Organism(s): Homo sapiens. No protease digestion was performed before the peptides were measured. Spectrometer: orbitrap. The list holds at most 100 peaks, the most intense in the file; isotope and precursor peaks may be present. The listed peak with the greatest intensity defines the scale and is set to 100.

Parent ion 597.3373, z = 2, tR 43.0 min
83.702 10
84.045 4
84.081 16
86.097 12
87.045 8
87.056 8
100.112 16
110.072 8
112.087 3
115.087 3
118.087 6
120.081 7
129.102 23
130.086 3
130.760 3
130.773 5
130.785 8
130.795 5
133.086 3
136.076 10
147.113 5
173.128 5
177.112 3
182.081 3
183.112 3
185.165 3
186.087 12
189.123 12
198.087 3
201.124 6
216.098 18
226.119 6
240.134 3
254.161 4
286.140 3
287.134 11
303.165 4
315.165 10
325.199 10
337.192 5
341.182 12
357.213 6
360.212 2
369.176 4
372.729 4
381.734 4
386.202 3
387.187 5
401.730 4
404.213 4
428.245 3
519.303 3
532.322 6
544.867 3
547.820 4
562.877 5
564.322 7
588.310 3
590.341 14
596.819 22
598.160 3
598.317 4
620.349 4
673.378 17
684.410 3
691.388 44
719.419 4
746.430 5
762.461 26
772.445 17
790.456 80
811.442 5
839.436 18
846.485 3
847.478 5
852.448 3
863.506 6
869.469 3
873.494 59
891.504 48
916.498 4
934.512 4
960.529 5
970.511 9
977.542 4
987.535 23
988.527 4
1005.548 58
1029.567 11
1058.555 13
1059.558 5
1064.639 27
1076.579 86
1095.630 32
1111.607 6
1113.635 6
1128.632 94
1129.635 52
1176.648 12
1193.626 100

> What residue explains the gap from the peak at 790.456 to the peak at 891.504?
Spacing 101.048 -> threonine (T), residue mass 101.048.

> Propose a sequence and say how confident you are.
APRPPATVTNAV, very high, 99%

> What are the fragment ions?
1076.58 = b11; 790.46 = b8; 873.49 = b9-H2O; 1005.55 = b10; 891.50 = b9; 691.39 = b7; 762.46 = a8; 987.54 = b10-H2O; 216.10 = internal TN; 772.45 = b8-H2O; 673.38 = b7-H2O; 590.34 = b6; 189.12 = y2; 186.09 = internal NA; 287.13 = internal TNA; 325.20 = b3; 315.17 = internal VTN; 87.06 = immonium N; 118.09 = y1; 201.12 = internal TV; 863.51 = a9; 387.19 = y4-NH3; 173.13 = internal TV-CO; 337.19 = b7-H2O++; 303.17 = y3; 620.35 = internal PRPPAT; 254.16 = internal PR; 404.21 = y4; 286.14 = y3-NH3; 112.09 = immonium R-NH3; 386.20 = y4-H2O; 198.09 = internal TN-H2O; 183.11 = internal TV-H2O; 869.47 = y9; 519.30 = b5; 852.45 = y9-NH3

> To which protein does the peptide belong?
AP-1 complex subunit mu-1 (AP1M1, Q9BXS5), residues 146 to 157.